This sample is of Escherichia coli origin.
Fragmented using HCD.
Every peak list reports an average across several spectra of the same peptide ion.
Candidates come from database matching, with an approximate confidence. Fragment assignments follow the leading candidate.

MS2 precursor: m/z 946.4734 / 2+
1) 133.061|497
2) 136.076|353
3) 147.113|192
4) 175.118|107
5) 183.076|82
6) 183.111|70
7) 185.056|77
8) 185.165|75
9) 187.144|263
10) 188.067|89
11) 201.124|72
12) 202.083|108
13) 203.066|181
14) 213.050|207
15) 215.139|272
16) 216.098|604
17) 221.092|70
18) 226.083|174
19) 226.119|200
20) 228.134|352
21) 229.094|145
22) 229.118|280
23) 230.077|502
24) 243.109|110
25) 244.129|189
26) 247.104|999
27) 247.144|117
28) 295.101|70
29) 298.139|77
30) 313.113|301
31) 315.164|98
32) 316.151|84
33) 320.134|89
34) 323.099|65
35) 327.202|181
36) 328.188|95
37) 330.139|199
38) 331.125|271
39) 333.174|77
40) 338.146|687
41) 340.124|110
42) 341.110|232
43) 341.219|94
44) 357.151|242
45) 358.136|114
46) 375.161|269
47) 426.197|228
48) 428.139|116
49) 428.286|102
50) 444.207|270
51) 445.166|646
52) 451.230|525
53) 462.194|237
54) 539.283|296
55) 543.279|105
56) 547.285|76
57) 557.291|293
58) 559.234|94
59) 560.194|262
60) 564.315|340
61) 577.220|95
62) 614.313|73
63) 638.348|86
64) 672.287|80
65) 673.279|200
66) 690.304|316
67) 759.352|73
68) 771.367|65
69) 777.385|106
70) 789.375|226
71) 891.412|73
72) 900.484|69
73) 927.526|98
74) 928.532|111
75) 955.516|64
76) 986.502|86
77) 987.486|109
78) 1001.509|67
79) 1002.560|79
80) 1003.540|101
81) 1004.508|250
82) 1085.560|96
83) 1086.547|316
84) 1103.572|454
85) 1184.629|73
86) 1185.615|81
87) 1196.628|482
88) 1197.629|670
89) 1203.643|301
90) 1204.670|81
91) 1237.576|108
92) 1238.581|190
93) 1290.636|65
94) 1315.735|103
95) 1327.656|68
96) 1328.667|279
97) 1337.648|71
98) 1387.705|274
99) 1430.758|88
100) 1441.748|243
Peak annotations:
mz,ion
133.061,y1
247.104,y2
375.161,y3
462.194,y4
577.220,y5
690.304,y6
789.375,y7
1001.509,y9
444.207,b4
557.291,b5
614.313,b6
777.385,b7
891.412,b8
1004.508,b9
1103.572,b10
1315.735,b12
1430.758,b13
229.094,y2-H2O
230.077,y2-NH3
357.151,y3-H2O
358.136,y3-NH3
445.166,y4-NH3
560.194,y5-NH3
672.287,y6-H2O
673.279,y6-NH3
771.367,y7-H2O
183.076,b2-H2O
426.197,b4-H2O
539.283,b5-H2O
759.352,b7-H2O
986.502,b9-H2O
987.486,b9-NH3
1085.560,b10-H2O
1086.547,b10-NH3
543.279,b10-H2O++
1184.629,b11-H2O
1185.615,b11-NH3
185.056,internal DS-H2O
201.124,internal LD-CO
203.066,internal DS
216.098,internal SQ
221.092,internal GY
228.134,internal NL
229.118,internal LD
243.109,internal QN
244.129,internal DK
298.139,internal LDS-H2O
313.113,internal DSQ-H2O
315.164,internal ADK
316.151,internal LDS
327.202,internal NLV
328.188,internal VLD
330.139,internal SQN
331.125,internal DSQ
136.076,Imm-Y
Peptide matches:
1. EADKLGYNLVVLDSQNN 99%
PTMs: none
Molecular formula: C81H130N22O30
Protein: Ribose import binding protein RbsB (rbsB, P02925)
Position in protein: 51-67